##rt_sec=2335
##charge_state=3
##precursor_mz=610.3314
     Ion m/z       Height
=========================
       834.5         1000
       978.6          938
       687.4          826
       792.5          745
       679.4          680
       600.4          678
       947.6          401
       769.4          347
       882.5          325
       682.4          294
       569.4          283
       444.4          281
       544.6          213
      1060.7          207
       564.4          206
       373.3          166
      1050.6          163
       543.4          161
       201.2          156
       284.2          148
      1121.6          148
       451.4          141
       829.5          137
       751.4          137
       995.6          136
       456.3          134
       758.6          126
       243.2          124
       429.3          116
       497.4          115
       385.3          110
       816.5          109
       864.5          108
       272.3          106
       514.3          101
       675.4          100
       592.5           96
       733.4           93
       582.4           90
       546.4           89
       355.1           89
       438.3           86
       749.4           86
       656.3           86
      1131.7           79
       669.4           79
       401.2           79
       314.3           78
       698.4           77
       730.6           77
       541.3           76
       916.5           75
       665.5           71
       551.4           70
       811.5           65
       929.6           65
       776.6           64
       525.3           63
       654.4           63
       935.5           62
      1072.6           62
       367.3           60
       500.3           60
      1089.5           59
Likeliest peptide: EAIPADTALLFSGVATPR
How sure: 99%
Chemical formula: C82H133N21O26; Monoisotopic mass: 1827.9731 Da; Error: -0.4 ppm; Matched intensity: 51%; Measured neutral mass: 1827.972 Da; Order taken from the database: E1-A2, P4-T7, P17-R18
Peak labels: 201.2 [b2+]; 272.3 [y2+]; 314.3 [b3+]; 373.3 [y3+]; 385.3 [b8++]; 444.4 [y4+]; 525.3 [y5-H2O+]; 543.4 [y5+]; 569.4 [a6+]; 582.4 [y6-H2O+]; 600.4 [y6+]; 665.5 [y13-H2O++]; 669.4 [y7-H2O+]; 687.4 [y7+]; 698.4 [b7+]; 751.4 [b8-H2O+]; 758.6 [y15++]; 769.4 [b8+]; 816.5 [y8-H2O+]; 834.5 [y8+]; 864.5 [b9-H2O+]; 882.5 [b9+]; 929.6 [y9-H2O+]; 947.6 [y9+]; 995.6 [b10+]; 1060.7 [y10+]; 1131.7 [y11+]

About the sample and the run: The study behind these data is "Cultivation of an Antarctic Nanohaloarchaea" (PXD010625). Sample details: run type: fraction series; organism: Candidatus Nanohaloarchaeum antarcticus with Halorubrum lacusprofundi (enrichment co-culture); material: cells (whole cell protein extract); extract: SDS-PAGE gel slice, in-gel trypsin digest; fraction: gel slice 52-95 kDa. The sample was digested using trypsin. These spectra were measured on Orbitrap Fusion Lumos. MS2 resolution: low (0.5 m/z tolerance).